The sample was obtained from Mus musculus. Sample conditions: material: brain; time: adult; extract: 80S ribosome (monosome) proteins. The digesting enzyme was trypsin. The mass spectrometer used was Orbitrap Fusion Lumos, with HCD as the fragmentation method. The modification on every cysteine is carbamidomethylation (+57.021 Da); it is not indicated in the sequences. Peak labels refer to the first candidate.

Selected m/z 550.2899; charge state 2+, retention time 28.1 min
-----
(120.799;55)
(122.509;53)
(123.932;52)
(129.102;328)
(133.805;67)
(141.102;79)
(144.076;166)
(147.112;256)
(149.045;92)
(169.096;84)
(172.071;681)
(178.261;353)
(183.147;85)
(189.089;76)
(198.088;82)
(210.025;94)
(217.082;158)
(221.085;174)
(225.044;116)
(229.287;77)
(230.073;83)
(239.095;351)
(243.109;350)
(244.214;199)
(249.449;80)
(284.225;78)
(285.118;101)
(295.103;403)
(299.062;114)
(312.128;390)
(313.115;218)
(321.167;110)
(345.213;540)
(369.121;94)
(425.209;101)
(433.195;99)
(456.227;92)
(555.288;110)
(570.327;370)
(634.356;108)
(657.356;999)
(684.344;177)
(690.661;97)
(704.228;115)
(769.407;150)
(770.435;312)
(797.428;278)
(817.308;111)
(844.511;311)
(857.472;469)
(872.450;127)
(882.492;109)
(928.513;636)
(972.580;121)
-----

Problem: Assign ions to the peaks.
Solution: 657.356 is y7; 172.071 is b1; 928.513 is y10; 345.213 is y3; 857.472 is y9; 312.128 is b3-H2O; 570.327 is y6; 243.109 is b2; 129.102 is y1-H2O; 770.435 is y8; 147.112 is y1; 313.115 is b3-NH3; 144.076 is a1; 169.096 is internal PA; 141.102 is internal PA-CO

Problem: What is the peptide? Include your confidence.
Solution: [Carbamyl]-QASISGPAPTK
Chance of being right: 85%
Other possibilities: something else, probability 15%

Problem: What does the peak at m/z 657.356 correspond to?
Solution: The ion at m/z 657.356 is y7, corresponding to the last 7 residues (SGPAPTK), charge 1+.

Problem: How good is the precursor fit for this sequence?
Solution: -1.5 ppm, based on a calculated m/z of 550.2907.